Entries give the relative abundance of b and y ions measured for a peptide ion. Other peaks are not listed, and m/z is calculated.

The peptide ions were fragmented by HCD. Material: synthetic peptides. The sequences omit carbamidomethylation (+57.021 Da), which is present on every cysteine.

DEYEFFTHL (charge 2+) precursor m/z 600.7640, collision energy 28
[132.102:70] <y1>
[245.077:1000] <b2>
[269.161:467] <y2>
[332.676:13] <y5^2>
[370.208:318] <y3>
[408.140:188] <b3>
[478.729:115] <y7^2>
[517.277:340] <y4>
[535.217:5] <b8^2>
[537.183:93] <b4>
[664.345:751] <y5>
[684.251:14] <b5>
[793.388:488] <y6>
[956.451:595] <y7>

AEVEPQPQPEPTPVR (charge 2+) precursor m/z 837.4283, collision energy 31
[175.119:33] <y1>
[201.087:370] <b2>
[300.155:185] <b3>
[371.240:59] <y3>
[429.198:96] <b4>
[510.777:177] <y9^2>
[526.251:15] <b5>
[569.341:192] <y5>
[623.333:162] <y11^2>
[654.309:48] <b6>
[687.854:16] <y12^2>
[698.383:27] <y6>
[795.436:552] <y7>
[879.421:16] <b8>
[923.495:32] <y8>
[1020.547:1000] <y9>
[1148.606:36] <y10>
[1245.659:834] <y11>
[1374.701:67] <y12>
[1473.770:16] <y13>

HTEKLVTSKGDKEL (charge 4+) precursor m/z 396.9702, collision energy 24
[132.102:161] <y1>
[239.114:209] <b2>
[248.629:51] <b4^2>
[261.145:14] <y2>
[281.148:36] <y5^2>
[305.171:402] <b5^2>
[326.182:45] <y9^3>
[342.198:59] <b9^3>
[345.195:57] <y6^2>
[354.706:186] <b6^2>
[361.205:26] <b10^3>
[363.877:106] <y10^3>
[368.156:127] <b3>
[388.711:137] <y7^2>
[389.239:53] <y3>
[399.547:36] <b11^3>
[405.229:42] <b7^2>
[406.575:46] <y11^3>
[439.235:974] <y8^2>
[442.245:108] <b12^3>
[448.745:48] <b8^2>
[449.589:24] <y12^3>
[483.272:198] <y13^3>
[485.260:640] <b13^3>
[488.769:1000] <y9^2>
[496.251:384] <b4>
[504.266:47] <y4>
[512.793:76] <b9^2>
[545.311:239] <y10^2>
[561.288:238] <y5>
[598.817:24] <b11^2>
[609.336:89] <b5>
[662.865:31] <b12^2>
[689.383:45] <y6>
[708.404:22] <b6>
[776.415:57] <y7>
[877.463:64] <y8>

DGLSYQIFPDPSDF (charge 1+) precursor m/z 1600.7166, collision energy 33
[166.086:23] <y1>
[173.056:7] <b2>
[281.113:56] <y2>
[286.140:90] <b3>
[368.145:37] <y3>
[373.172:110] <b4>
[465.198:1000] <y4>
[536.235:60] <b5>
[580.225:124] <y5>
[664.294:186] <b6>
[677.278:711] <y6>
[777.378:156] <b7>
[824.346:531] <y7>
[924.446:40] <b8>

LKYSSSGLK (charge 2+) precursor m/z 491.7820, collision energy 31
[147.113:46] <y1>
[242.186:161] <b2>
[260.197:13] <y2>
[317.218:16] <y3>
[404.250:22] <y4>
[405.250:48] <b3>
[435.240:295] <y8^2>
[578.314:161] <y6>
[579.314:41] <b5>
[723.367:46] <b7>
[741.378:1000] <y7>
[869.473:73] <y8>

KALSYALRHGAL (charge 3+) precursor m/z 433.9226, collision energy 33
[132.102:1000] <y1>
[200.139:152] <b2>
[203.139:256] <y2>
[260.160:37] <y3>
[277.164:13] <y5^2>
[313.223:86] <b3>
[317.682:9] <b6^2>
[333.706:78] <y6^2>
[369.224:157] <y7^2>
[397.219:217] <y4>
[400.255:106] <b4>
[450.756:218] <y8^2>
[452.274:154] <b8^2>
[494.272:414] <y9^2>
[520.804:129] <b9^2>
[549.314:251] <b10^2>
[550.814:216] <y10^2>
[553.320:284] <y5>
[563.319:110] <b5>
[584.833:138] <b11^2>
[586.333:247] <y11^2>
[634.356:34] <b6>
[666.405:323] <y6>
[737.442:366] <y7>
[747.440:21] <b7>
[900.505:176] <y8>
[903.541:16] <b8>
[987.537:310] <y9>

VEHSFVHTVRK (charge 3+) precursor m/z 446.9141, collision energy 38
[147.113:1000] <y1>
[229.118:115] <b2>
[303.214:151] <y2>
[320.698:397] <y5^2>
[366.177:177] <b3>
[402.282:293] <y3>
[453.209:142] <b4>
[487.283:245] <y8^2>
[503.330:973] <y4>
[555.812:259] <y9^2>
[600.278:304] <b5>
[640.389:792] <y5>
[699.346:120] <b6>
[739.457:245] <y6>
[886.526:327] <y7>
[973.558:578] <y8>

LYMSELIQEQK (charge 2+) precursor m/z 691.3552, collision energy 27
[147.113:87] <y1>
[275.171:81] <y2>
[277.155:1000] <b2>
[404.214:136] <y3>
[408.195:94] <b3>
[487.761:12] <y8^2>
[495.227:48] <b4>
[532.273:290] <y4>
[553.282:127] <y9^2>
[624.270:67] <b5>
[634.813:68] <y10^2>
[645.357:298] <y5>
[737.354:100] <b6>
[758.441:294] <y6>
[850.438:45] <b7>
[887.483:180] <y7>
[974.515:600] <y8>
[978.496:21] <b8>
[1105.556:754] <y9>
[1107.539:21] <b9>
[1268.619:72] <y10>

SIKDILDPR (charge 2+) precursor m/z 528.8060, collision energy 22
[201.123:8] <b2>
[272.172:1000] <y2>
[329.218:8] <b3>
[387.199:3] <y3>
[428.748:61] <y7^2>
[444.245:16] <b4>
[500.283:18] <y4>
[557.329:32] <b5>
[613.367:13] <y5>
[670.413:13] <b6>
[728.394:37] <y6>
[785.440:761] <b7>
[856.489:17] <y7>

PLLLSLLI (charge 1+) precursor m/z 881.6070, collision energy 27
[211.144:651] <b2>
[324.228:1000] <b3>
[437.312:773] <b4>
[524.344:578] <b5>
[637.428:469] <b6>
[750.512:694] <b7>

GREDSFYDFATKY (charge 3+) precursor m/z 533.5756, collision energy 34
[182.081:1000] <y1>
[214.130:35] <b2>
[273.119:20] <b5^2>
[310.176:436] <y2>
[315.168:76] <y5^2>
[343.172:22] <b3>
[346.654:19] <b6^2>
[411.224:315] <y3>
[428.185:13] <b7^2>
[454.213:8] <y7^2>
[458.199:284] <b4>
[482.261:403] <y4>
[485.699:12] <b8^2>
[545.231:529] <b5>
[629.329:254] <y5>
[645.275:15] <b11^2>
[692.300:944] <b6>
[693.298:262] <y11^2>
[709.323:8] <b12^2>
[744.356:244] <y6>
[855.363:90] <b7>
[907.420:68] <y7>
[970.390:339] <b8>
[1117.458:22] <b9>
[1188.496:16] <b10>
[1289.543:16] <b11>

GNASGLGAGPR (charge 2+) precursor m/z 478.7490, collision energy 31
[172.072:683] <b2>
[175.119:32] <y1>
[243.109:216] <b3>
[272.172:47] <y2>
[285.672:12] <y6^2>
[314.182:5] <y7^2>
[329.193:183] <y3>
[330.141:42] <b4>
[357.698:18] <y8^2>
[387.162:7] <b5>
[393.217:19] <y9^2>
[400.230:120] <y4>
[457.252:914] <y5>
[500.246:16] <b6>
[570.336:218] <y6>
[627.357:920] <y7>
[714.389:1000] <y8>
[785.426:426] <y9>

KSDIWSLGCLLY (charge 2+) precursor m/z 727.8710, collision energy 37
[182.081:632] <y1>
[216.134:77] <b2>
[295.165:523] <y2>
[444.235:399] <b8^2>
[444.245:399] <b4>
[630.325:288] <b5>
[717.357:458] <b6>
[830.441:442] <b7>
[887.462:456] <b8>
[1011.497:64] <y8>
[1047.493:1000] <b9>
[1160.577:446] <b10>